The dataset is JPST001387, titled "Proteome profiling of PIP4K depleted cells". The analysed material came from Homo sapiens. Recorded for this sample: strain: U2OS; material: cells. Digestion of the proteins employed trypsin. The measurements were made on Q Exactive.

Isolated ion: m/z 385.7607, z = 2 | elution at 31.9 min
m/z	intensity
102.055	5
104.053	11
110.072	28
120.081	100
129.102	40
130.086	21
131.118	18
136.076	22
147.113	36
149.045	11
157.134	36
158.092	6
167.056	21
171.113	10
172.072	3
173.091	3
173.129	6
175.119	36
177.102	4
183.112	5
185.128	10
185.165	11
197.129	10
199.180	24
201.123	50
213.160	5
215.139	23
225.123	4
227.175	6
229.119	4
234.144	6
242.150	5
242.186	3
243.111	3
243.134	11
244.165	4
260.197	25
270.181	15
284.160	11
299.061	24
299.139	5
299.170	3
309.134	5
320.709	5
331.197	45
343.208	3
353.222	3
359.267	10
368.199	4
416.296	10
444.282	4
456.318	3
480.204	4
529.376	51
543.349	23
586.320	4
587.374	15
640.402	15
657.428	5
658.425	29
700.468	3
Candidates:
1) LQGLVLK, high
Mods: none | Chemical formula: C36H67N9O9 | Monoisotopic mass: 769.5062 Da | Precursor error: +0.9 ppm | Matched intensity: 24% | Bond coverage: 6 of 6 | From protein: Serine/threonine-protein kinase Nek9 (NEK9, Q8TD19) | Residues: 902-908 | Protein's organism: Homo sapiens | Measured neutral mass: 769.507 Da
Assignments:
102.055	5	none
104.053	11	none
110.072	28	none
120.081	100	none
129.102	40	y1-H2O
130.086	21	y1-NH3
131.118	18	none
136.076	22	none
147.113	36	y1
149.045	11	none
157.134	36	none
158.092	6	none
167.056	21	none
171.113	10	none
172.072	3	none
173.091	3	none
173.129	6	none
175.119	36	none
177.102	4	none
183.112	5	none
185.128	10	none
185.165	11	none
197.129	10	none
199.180	24	none
201.123	50	none
213.160	5	none
215.139	23	none
225.123	4	b2-NH3
227.175	6	none
229.119	4	none
234.144	6	none
242.150	5	b2
242.186	3	y2-H2O
243.111	3	none
243.134	11	none
244.165	4	none
260.197	25	y2
270.181	15	none
284.160	11	none
299.061	24	none
299.139	5	none
299.170	3	b3
309.134	5	none
320.709	5	y6-NH3^2
331.197	45	none
343.208	3	none
353.222	3	none
359.267	10	y3
368.199	4	none
416.296	10	none
444.282	4	none
456.318	3	none
480.204	4	none
529.376	51	y5
543.349	23	none
586.320	4	none
587.374	15	none
640.402	15	y6-NH3
657.428	5	y6
658.425	29	none
700.468	3	none